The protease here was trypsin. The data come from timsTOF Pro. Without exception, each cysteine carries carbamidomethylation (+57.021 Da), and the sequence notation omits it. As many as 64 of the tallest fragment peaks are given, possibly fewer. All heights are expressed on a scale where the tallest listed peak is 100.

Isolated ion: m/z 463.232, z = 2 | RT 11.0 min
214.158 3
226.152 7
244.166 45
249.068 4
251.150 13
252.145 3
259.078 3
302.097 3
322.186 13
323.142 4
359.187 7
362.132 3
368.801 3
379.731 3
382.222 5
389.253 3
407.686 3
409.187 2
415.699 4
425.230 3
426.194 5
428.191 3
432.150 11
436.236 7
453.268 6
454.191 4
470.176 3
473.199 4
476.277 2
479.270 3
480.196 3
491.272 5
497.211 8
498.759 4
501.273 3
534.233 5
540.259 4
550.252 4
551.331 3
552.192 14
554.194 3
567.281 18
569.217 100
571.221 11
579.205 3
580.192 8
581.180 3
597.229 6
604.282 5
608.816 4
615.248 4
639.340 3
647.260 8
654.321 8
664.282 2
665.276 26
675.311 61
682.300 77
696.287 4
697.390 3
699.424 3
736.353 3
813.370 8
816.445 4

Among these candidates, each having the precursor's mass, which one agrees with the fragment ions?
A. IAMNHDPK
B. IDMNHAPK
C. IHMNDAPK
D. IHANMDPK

Option D: IHANMDPK.

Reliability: high, 98%
Peaks accounted for: 244.166 [y2]; 251.150 [b2]; 322.186 [b3]; 359.187 [y3]; 436.236 [b4]; 454.191 [internal HANM]; 473.199 [y4-NH3]; 550.252 [b5-NH3]; 567.281 [b5]; 604.282 [y5]; 664.282 [b6-H2O]; 665.276 [b6-NH3]; 675.311 [y6]; 682.300 [b6]